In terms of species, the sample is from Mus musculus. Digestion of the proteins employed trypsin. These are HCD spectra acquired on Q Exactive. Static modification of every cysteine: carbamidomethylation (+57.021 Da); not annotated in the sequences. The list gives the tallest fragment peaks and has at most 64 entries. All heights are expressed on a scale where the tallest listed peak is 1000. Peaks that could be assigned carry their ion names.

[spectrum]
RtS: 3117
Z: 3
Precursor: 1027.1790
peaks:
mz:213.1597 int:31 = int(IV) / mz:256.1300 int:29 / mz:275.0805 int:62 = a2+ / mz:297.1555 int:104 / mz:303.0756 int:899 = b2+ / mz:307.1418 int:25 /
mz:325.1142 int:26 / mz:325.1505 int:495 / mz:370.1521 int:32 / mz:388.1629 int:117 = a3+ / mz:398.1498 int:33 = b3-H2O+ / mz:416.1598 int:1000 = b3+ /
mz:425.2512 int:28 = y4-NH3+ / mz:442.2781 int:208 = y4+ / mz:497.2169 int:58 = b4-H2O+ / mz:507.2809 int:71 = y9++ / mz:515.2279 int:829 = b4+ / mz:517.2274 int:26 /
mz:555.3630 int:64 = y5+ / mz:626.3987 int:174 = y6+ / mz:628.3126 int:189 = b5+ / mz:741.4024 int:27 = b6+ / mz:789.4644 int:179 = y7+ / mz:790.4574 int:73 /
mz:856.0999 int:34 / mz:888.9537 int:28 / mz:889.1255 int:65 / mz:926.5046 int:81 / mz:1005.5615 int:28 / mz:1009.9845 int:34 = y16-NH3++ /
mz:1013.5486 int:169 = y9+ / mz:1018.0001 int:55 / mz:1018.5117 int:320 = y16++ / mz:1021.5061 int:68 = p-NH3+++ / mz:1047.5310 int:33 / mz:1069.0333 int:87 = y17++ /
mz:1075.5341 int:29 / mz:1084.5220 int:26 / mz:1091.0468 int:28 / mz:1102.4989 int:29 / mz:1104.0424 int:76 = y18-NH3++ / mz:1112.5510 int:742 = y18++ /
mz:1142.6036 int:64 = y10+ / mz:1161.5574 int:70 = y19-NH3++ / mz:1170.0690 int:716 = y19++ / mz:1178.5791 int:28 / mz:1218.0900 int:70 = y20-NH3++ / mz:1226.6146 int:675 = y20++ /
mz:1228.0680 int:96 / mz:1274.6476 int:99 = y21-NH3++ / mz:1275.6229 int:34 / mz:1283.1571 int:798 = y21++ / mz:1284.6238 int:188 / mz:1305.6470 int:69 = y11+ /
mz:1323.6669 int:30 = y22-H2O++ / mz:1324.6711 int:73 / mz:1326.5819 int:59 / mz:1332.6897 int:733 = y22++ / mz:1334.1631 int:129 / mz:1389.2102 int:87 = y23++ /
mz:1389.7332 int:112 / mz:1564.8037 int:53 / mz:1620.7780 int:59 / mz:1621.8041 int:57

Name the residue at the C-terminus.
Arginine (R).

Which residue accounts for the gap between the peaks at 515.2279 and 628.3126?
For a gap of 113.0847, the match is leucine or isoleucine (L/I), with residue mass 113.0841.

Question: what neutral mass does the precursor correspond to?
Multiplying (m/z − 1.00728) by 3 gives a neutral mass of 3078.515 Da.

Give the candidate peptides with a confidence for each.
* [Formyl]-NCIVLIDSTPYRQWYESHYALPLGR (0.90)